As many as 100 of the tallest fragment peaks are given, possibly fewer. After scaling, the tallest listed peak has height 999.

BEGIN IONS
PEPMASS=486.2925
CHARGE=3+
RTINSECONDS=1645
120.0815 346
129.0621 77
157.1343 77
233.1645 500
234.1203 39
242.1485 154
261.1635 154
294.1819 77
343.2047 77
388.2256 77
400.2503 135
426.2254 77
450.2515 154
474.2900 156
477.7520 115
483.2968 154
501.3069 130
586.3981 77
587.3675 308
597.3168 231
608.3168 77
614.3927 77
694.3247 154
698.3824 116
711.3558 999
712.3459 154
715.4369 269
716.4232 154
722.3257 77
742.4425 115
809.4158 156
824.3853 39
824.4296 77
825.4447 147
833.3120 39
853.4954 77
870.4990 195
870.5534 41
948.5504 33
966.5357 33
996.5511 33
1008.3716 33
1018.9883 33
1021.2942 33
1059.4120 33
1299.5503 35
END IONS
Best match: SKAITLQQILWR
Chance of being right: 99%
Molecular formula: C67H113N19O17; Calculated mass: 1455.8562 Da; Mass error: -0.4 ppm; Intensity explained: 28%; Cleavages seen: 6 of 11; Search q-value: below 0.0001; Precursor neutral mass: 1455.856 Da; Order taken from the database: S1-I4, L10-R12
Annotated peaks:
mz,ion
242.1485,b5-H2O^2+
294.1819,y4^2+
400.2503,b4
474.2900,y3
483.2968,b5-H2O
501.3069,b5
587.3675,y4
614.3927,b6
715.4369,y5
742.4425,b7
870.4990,b8

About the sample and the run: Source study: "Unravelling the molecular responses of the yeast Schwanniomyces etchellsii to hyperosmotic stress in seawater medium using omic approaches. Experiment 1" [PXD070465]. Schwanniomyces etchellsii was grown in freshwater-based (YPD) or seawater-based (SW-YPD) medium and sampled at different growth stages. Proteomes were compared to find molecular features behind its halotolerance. Sample conditions: organism: Schwanniomyces etchellsii; strain: CECT 11406; material: yeast cells. Digestion: trypsin. Instrument = TripleTOF 6600+.